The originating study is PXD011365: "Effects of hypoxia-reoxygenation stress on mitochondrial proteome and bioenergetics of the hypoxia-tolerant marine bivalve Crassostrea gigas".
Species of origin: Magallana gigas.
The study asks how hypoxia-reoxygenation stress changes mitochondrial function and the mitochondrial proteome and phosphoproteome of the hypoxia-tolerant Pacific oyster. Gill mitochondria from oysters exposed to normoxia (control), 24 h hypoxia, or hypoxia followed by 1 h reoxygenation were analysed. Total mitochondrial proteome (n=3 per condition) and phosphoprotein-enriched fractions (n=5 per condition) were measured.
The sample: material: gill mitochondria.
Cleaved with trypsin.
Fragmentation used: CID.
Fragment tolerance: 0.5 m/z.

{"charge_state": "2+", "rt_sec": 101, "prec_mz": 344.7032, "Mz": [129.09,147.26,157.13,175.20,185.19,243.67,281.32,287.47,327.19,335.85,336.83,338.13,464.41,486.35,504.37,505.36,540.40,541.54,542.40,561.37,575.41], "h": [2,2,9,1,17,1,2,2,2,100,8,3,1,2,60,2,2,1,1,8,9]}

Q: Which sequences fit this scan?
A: LASQAAK
Posterior probability: 0.95

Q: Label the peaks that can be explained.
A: 129.09 is y_1-18, 157.13 is a_2, 185.19 is b_2, 335.85 is p-18^2, 486.35 is y_5-18, 504.37 is y_5, 505.36 is y_5 M+1, 575.41 is y_6

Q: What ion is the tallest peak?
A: Peak at m/z 335.85, assigned p-18^2: the whole peptide after loss of water.

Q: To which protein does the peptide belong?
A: Citrate synthase (A0A8W8MUL8), residues 460 to 466; number of other genes with the same peptide: 3.

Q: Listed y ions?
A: y5 and y6.

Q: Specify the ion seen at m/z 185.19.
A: It is b_2 at m/z 185.19: the first 2 residues (LA), charge 1+.